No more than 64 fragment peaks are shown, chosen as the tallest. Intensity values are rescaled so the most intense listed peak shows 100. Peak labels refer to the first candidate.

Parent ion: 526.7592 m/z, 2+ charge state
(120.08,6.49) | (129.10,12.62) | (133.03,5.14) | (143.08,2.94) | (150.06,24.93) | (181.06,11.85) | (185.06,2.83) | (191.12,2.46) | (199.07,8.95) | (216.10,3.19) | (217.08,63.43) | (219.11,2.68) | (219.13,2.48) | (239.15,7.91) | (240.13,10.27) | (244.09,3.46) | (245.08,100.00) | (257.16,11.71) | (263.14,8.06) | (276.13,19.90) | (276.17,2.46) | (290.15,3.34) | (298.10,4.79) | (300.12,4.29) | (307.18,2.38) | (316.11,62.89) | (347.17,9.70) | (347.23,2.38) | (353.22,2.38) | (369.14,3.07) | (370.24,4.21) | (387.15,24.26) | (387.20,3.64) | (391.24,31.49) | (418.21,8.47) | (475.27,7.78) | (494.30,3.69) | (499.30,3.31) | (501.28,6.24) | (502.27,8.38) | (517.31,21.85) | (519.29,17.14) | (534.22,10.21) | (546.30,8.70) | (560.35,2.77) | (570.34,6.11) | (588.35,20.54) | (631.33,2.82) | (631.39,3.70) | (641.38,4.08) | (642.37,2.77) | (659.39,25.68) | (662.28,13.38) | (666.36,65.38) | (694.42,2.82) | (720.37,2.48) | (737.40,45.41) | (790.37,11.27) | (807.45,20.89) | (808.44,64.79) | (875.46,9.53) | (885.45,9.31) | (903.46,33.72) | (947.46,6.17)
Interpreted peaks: 150.06: y1 +M, 263.14: y2 +L, 391.24: y3 +K, 519.29: y4 +Q, 666.36: y5 +F, 737.40: y6 +A, 808.44: y7 +A, 245.08: b2 +DE, 316.11: b3 +A, 387.15: b4 +A, 534.22: b5 +F, 662.28: b6 +Q, 790.37: b7 +K, 903.46: b8 +L, 501.28: y4-H2O, 502.27: y4-NH3, 720.37: y6-NH3, 298.10: b3-H2O, 369.14: b4-H2O, 885.45: b8-H2O, 217.08: a2, 875.46: a8, 143.08: internal AA, 191.12: internal AF-CO, 219.11: internal AF, 257.16: internal QK, 276.13: internal FQ, 290.15: internal AAF, 347.17: internal AFQ, 370.24: internal QKL, 418.21: internal AAFQ, 475.27: internal AFQK, 517.31: internal FQKL, 120.08: imm F
Match: DEAAFQKLM (99%)
Modified residues: none; Precursor error: +2.9 ppm; Bonds covered: 7 of 8; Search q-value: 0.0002; Protein: Protein S100-A4 (S100A4, P26447); Protein positions: 51-59; Species: Homo sapiens; Measured neutral mass: 1051.504 Da; Stretches of unproven order: D1-E2

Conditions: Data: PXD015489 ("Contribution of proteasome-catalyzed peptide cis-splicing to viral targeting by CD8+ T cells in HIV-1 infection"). The biological material was derived from Homo sapiens. These peptides were analyzed without prior protease digestion. Mass spectrometer: Orbitrap Fusion Lumos.